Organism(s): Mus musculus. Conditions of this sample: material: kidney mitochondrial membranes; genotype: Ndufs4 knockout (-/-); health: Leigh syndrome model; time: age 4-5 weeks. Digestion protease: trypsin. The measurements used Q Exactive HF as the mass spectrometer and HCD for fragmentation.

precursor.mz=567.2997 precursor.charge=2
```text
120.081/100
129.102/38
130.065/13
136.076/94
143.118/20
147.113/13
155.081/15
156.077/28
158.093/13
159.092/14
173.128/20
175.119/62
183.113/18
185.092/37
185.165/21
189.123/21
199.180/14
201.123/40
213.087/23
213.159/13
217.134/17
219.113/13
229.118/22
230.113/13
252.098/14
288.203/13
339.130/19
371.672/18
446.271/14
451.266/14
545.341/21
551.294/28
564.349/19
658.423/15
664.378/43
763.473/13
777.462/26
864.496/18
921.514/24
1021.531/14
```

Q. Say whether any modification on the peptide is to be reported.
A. No, none.

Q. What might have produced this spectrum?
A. DPGSLLTQFR (99%)

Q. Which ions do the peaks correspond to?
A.
m/z 175.119: y1 +R
m/z 551.294: y4 +TQF
m/z 664.378: y5 +L
m/z 777.462: y6 +L
m/z 864.496: y7 +S
m/z 921.514: y8 +G
m/z 213.087: b2 +DP
m/z 158.093: y1-17
m/z 252.098: b3-18
m/z 339.130: b4-18
m/z 185.092: a2
m/z 155.081: int. PG
m/z 173.128: int. SL-28
m/z 183.113: int. SL-18
m/z 201.123: int. SL
m/z 230.113: int. TQ
m/z 120.081: immonium F